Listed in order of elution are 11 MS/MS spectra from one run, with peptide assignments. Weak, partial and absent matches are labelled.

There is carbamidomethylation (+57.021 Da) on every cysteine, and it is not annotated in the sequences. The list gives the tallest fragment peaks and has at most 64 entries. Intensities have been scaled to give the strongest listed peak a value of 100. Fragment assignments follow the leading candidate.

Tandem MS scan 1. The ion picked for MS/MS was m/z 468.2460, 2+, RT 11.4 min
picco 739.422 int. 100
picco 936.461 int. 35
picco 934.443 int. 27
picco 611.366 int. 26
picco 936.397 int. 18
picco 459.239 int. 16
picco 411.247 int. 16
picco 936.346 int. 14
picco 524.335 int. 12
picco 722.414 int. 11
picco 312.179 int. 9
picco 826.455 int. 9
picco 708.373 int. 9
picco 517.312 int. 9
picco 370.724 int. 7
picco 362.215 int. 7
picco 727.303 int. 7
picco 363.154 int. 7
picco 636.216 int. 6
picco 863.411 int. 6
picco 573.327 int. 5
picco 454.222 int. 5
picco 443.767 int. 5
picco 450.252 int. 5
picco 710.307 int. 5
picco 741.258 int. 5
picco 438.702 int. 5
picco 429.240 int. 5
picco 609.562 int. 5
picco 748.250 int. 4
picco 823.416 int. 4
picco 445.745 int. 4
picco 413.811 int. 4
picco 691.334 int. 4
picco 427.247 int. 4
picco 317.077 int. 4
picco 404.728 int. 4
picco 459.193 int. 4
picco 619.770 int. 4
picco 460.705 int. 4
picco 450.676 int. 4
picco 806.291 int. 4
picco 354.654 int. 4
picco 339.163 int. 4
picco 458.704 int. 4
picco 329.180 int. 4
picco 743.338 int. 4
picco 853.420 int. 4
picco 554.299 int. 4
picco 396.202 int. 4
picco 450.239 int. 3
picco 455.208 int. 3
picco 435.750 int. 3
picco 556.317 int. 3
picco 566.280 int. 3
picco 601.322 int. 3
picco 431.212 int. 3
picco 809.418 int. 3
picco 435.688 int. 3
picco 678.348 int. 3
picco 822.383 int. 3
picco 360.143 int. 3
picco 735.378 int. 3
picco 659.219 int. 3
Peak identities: -
Interpretation: no peptide assigned

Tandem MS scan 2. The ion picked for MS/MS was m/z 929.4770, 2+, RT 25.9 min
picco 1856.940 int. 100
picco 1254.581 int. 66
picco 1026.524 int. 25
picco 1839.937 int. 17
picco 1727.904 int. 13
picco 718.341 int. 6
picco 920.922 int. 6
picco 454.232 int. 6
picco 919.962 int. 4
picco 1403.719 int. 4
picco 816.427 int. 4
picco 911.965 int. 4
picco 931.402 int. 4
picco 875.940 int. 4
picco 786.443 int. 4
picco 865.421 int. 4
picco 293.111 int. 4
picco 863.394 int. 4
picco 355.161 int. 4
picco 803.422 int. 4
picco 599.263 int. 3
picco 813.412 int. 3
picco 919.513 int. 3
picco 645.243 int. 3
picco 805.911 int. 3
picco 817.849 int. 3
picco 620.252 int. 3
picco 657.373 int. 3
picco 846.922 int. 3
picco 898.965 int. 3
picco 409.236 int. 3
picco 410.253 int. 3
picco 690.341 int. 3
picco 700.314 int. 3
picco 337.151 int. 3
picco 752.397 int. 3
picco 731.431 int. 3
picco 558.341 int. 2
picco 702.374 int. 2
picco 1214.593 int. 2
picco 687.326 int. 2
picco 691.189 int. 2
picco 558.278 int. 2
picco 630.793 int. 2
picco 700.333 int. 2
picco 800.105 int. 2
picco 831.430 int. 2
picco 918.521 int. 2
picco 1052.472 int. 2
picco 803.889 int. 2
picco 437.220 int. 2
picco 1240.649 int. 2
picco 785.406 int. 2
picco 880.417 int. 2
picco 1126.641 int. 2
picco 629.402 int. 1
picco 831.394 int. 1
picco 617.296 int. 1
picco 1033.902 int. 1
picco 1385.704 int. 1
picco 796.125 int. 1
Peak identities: -
Interpretation: no reliable match

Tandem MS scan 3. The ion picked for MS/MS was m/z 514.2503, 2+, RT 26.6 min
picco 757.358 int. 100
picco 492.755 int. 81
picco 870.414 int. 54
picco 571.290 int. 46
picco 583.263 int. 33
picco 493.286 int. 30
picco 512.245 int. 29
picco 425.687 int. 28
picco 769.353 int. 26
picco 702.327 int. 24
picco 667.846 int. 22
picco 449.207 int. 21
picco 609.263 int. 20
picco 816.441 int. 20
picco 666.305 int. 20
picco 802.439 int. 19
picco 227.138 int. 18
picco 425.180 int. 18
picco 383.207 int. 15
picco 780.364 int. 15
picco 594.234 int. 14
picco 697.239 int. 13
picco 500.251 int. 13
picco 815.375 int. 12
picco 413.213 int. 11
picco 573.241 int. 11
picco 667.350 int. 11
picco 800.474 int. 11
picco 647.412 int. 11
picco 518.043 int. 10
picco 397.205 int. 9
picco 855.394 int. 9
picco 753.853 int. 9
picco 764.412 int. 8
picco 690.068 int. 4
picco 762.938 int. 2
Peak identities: -
Interpretation: not identified

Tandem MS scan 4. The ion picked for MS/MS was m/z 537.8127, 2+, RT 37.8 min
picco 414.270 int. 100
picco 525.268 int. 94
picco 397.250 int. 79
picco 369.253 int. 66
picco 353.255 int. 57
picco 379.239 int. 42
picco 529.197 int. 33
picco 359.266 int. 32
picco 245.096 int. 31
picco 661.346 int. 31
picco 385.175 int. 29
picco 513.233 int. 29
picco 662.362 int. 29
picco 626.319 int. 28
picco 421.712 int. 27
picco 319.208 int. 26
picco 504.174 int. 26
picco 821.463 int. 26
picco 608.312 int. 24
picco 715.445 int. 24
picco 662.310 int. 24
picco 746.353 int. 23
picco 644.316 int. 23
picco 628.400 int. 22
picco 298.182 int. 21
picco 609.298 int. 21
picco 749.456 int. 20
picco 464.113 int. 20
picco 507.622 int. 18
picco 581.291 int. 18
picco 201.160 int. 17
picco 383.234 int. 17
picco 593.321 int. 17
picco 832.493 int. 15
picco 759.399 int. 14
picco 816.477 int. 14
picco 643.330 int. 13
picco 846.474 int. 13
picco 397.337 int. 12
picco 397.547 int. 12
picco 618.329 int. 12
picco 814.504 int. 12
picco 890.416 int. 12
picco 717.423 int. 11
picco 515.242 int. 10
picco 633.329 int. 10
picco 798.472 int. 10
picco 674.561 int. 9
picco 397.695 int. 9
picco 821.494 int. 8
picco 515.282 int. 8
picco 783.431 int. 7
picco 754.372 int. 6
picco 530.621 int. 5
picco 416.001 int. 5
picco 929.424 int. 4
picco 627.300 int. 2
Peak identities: -
Interpretation: unassigned

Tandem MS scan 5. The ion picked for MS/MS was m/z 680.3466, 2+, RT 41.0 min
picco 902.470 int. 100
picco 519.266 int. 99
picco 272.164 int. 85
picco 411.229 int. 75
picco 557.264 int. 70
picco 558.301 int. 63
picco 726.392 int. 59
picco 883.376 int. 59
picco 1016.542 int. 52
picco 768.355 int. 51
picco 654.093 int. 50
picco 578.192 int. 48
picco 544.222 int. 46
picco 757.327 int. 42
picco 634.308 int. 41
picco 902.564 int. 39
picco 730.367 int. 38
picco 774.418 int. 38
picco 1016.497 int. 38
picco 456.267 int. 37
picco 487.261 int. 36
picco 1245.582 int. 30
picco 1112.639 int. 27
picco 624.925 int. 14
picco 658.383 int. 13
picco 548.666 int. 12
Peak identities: -
Interpretation: none found

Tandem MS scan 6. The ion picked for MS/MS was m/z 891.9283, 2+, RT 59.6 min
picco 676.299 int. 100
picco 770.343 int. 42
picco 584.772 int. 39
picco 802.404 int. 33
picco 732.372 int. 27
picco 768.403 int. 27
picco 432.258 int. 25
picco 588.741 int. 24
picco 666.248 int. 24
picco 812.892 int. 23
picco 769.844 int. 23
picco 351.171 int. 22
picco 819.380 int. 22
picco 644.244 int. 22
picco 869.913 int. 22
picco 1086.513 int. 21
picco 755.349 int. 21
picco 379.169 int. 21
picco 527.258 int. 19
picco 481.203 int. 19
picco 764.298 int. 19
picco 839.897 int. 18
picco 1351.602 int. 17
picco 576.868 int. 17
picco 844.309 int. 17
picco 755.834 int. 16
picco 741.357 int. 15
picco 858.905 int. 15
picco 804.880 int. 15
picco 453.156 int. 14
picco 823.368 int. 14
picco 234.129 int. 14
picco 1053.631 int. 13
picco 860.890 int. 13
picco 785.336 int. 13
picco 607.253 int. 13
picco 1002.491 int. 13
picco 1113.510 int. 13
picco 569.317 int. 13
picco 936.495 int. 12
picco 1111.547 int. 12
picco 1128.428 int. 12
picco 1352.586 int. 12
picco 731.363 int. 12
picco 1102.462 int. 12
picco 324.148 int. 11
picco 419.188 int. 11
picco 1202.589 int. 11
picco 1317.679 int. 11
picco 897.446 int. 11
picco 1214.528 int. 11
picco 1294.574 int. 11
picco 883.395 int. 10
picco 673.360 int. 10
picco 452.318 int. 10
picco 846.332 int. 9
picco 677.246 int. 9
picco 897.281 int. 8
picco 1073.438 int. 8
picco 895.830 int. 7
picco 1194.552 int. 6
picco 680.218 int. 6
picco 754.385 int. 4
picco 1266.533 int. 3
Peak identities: -
Interpretation: no peptide assigned

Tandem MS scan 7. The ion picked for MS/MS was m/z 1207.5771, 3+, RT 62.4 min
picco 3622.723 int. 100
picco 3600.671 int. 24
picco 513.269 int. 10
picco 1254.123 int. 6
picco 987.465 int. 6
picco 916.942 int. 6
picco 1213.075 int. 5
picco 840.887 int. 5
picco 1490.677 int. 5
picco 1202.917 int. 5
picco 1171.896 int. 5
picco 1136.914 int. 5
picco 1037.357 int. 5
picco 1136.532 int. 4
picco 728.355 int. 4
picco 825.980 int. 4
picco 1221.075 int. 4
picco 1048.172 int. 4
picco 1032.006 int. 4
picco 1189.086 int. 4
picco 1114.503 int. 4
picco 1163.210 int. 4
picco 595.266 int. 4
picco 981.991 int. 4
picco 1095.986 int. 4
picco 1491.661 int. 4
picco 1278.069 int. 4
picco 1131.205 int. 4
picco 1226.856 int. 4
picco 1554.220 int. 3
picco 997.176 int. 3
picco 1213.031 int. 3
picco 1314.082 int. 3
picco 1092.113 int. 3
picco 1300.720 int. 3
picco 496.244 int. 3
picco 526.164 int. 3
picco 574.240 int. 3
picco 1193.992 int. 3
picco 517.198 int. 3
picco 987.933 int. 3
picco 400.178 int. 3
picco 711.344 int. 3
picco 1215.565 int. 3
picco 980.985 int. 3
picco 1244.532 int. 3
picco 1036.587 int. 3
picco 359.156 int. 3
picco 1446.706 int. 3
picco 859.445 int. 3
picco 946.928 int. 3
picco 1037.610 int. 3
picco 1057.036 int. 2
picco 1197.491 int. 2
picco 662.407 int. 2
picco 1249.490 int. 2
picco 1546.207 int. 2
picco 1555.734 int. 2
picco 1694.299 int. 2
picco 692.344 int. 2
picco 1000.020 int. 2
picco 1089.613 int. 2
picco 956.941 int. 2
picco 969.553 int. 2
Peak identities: -
Interpretation: no peptide assigned

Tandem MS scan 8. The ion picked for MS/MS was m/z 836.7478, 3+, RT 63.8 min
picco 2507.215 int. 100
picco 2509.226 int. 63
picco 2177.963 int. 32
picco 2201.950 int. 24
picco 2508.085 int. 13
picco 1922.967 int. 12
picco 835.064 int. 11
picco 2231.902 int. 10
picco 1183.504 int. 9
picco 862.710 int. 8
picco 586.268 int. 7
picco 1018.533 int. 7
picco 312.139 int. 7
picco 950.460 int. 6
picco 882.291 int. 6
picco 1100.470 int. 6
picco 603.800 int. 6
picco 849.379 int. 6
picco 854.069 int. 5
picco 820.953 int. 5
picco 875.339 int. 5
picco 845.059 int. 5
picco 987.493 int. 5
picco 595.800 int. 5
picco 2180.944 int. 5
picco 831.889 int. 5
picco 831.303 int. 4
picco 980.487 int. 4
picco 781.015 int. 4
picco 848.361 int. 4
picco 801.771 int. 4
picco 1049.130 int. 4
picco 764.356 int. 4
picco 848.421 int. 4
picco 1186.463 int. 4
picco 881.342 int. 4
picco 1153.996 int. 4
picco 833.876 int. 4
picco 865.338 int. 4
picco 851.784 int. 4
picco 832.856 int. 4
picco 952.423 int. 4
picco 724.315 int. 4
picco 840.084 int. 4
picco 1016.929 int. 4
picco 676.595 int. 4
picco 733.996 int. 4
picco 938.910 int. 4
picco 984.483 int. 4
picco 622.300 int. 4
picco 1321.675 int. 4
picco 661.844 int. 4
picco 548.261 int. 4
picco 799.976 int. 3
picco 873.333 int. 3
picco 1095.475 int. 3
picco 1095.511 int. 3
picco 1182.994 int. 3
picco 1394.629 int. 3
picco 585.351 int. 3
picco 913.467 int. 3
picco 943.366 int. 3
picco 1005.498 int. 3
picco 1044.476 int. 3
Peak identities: -
Interpretation: unassigned

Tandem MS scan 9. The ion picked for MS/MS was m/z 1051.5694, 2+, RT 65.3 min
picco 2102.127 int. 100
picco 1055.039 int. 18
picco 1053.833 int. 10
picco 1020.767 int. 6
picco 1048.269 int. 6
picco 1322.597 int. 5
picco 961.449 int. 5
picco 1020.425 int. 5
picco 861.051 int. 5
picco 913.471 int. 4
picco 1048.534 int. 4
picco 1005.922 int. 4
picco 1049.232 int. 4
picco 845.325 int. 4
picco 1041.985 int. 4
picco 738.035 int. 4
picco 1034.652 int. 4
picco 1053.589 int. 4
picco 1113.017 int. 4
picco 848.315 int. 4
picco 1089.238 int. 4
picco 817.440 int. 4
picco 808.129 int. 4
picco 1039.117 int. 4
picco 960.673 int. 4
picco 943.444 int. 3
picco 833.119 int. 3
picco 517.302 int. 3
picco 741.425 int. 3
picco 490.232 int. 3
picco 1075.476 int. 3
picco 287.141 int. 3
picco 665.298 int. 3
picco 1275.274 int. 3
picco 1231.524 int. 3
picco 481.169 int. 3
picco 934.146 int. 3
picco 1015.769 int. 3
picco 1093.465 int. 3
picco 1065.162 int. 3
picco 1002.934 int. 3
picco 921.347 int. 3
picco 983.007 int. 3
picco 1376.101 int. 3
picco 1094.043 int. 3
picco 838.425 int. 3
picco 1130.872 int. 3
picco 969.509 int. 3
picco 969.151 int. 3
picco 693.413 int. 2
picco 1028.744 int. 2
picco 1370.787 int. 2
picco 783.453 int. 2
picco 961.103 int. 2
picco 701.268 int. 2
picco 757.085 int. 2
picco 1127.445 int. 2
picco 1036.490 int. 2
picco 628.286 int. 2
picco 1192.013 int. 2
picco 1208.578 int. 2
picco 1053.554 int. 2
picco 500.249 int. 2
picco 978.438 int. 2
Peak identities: -
Interpretation: unassigned

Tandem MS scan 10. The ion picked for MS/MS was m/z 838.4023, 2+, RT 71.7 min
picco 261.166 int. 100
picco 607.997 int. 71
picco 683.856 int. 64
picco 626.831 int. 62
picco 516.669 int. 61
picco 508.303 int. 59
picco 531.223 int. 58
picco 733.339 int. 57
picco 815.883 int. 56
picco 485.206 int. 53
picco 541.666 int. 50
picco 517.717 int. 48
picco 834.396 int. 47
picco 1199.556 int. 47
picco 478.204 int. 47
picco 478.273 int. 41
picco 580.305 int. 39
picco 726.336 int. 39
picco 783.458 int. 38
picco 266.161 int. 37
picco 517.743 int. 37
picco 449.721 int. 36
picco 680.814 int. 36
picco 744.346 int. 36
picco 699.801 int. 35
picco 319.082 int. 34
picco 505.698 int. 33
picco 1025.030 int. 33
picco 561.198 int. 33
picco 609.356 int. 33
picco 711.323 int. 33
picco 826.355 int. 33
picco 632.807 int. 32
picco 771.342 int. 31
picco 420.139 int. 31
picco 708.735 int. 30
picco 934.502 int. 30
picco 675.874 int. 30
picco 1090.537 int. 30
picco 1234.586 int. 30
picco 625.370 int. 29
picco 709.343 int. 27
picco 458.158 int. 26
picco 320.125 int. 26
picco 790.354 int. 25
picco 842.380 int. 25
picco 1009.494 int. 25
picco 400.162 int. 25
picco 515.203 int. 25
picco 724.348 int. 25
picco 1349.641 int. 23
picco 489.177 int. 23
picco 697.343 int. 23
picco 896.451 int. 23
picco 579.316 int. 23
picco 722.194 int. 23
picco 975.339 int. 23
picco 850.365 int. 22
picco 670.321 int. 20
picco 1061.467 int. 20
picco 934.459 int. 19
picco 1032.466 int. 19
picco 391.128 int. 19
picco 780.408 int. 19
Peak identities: -
Interpretation: none found

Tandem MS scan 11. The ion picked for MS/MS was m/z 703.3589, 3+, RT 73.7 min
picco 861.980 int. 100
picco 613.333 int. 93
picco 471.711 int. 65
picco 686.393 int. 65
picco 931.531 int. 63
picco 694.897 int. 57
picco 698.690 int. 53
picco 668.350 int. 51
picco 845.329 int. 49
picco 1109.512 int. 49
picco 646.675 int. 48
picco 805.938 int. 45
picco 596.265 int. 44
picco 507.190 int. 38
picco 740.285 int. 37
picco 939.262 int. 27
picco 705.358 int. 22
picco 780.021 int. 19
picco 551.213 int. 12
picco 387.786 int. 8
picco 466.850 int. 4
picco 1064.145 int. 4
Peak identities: -
Interpretation: no peptide assigned

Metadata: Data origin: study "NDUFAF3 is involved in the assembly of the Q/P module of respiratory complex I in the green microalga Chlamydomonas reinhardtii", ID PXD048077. Sample source (organism): Chlamydomonas reinhardtii. The study asks how mitochondrial complex I, including the ferredoxin bridge and carbonic anhydrase domain, is assembled in Chlamydomonas reinhardtii, focusing on the assembly factor NDUFAF3. Mitochondria from a strain with C-terminally 3xFLAG-tagged NDUFAF3 were used for anti-FLAG immunoprecipitations, compared with wild-type mitochondria. Protein G immunoprecipitations with or without TYKY antibodies were also run, and interacting proteins were identified by mass spectrometry. Sample conditions: material: purified mitochondria; extract: immunoprecipitation eluate. Proteolysis was carried out with trypsin. Instrument for these spectra: Q Exactive.